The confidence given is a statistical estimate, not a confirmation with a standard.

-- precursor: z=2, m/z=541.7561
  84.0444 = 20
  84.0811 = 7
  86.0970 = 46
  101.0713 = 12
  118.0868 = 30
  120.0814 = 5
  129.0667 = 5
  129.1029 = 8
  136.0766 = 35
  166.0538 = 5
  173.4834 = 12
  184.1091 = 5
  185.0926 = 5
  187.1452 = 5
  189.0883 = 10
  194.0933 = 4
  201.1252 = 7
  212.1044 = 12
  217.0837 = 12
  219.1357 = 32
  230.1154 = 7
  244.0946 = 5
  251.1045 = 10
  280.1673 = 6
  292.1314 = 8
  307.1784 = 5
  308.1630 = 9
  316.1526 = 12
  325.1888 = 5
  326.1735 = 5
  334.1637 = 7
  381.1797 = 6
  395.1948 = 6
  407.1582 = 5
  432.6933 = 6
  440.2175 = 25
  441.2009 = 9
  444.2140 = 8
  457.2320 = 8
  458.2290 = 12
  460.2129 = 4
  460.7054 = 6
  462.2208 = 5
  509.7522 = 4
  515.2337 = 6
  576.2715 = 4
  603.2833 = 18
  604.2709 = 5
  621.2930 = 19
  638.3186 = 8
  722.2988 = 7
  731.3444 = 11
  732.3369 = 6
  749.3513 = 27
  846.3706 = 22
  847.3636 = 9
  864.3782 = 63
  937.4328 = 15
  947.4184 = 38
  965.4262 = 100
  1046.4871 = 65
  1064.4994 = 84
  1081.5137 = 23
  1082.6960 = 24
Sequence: QTIDYQDTV (high)
Formula: C46H71N11O19
Intensity explained: 65%
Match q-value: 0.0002
Taxon: Homo sapiens
Neutral mass: 1081.498 Da
Annotated peaks: b8 965.4262, b7 864.3782, Imm-L/I 86.0970, b8-H2O 947.4184, Imm-Y 136.0766, y2 219.1357, y1 118.0868, b6 749.3513, b4-H2O 440.2175, b7-H2O 846.3706, Imm-Q-NH3 84.0444, b5 621.2930, b5-H2O 603.2833, a8 937.4328, a1 101.0713, DT internal 217.0837, y3-H2O 316.1526, b2-H2O 212.1044, b4 458.2290, b6-H2O 731.3444, DT-CO internal 189.0883, b4-NH3 441.2009, y4-H2O 444.2140, YQ internal 292.1314, y2-H2O 201.1252, y3 334.1637, b2 230.1154, y6-H2O 722.2988, QD internal 244.0946, y4 462.2208, b5-NH3 604.2709, b3-H2O 325.1888, DYQ internal 407.1582, b3-NH3 326.1735

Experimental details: The biological source of the sample is Homo sapiens. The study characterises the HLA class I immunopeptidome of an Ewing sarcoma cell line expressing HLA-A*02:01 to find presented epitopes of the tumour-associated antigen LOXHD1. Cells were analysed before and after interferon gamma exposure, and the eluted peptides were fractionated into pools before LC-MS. Sample details: run type: fraction series; strain: SK-N-MC expressing HLA-A*02:01; material: cells; health: Ewing sarcoma; treatment: untreated; extract: HLA class I peptides (bb7.2 immunoprecipitation); fraction: 4. Proteolytic digestion was not part of the sample preparation. Note that the instrument was Orbitrap Fusion.